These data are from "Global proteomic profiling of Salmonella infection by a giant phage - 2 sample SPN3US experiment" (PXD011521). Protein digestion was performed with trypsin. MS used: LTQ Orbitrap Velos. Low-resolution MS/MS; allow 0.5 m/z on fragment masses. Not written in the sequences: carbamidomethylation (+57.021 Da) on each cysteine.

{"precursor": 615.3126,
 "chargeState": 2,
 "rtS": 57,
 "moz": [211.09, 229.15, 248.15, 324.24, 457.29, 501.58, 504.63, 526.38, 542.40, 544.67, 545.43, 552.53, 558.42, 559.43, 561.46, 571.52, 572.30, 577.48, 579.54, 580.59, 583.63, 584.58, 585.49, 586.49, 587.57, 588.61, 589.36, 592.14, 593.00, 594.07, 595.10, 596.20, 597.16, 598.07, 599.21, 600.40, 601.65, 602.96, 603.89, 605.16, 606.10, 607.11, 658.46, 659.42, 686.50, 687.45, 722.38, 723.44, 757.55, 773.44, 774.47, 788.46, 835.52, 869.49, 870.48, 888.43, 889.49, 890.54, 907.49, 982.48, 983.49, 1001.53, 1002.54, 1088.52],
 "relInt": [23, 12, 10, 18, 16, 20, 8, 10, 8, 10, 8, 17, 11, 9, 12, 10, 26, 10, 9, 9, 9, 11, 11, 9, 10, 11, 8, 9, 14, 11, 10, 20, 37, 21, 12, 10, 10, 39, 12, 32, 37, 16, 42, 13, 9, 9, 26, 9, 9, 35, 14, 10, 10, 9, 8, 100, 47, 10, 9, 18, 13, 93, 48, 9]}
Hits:
1) (ac)-VSLDDPEALTK	85%
Theoretical neutral mass: 1228.6187 Da; Matched intensity: 50%; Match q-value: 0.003; Precursor neutral mass: 1228.611 Da; Order not fixed by the main ion series: E7-A8, T10-K11
Peak labels: [(248.15, "y(2)"), (561.46, "y(5)"), (658.46, "y(6)"), (773.44, "y(7)"), (888.43, "y(8)"), (1001.53, "y(9)"), (1088.52, "y(10)"), (229.15, "b(2)"), (457.29, "b(4)"), (572.30, "b(5)"), (869.49, "b(8)"), (982.48, "b(9)"), (211.09, "b(2)-18"), (324.24, "b(3)-18"), (606.10, "prec-18(2+)"), (659.42, "y(6) 13C"), (774.47, "y(7) 13C"), (889.49, "y(8) 13C"), (1002.54, "y(9) 13C")]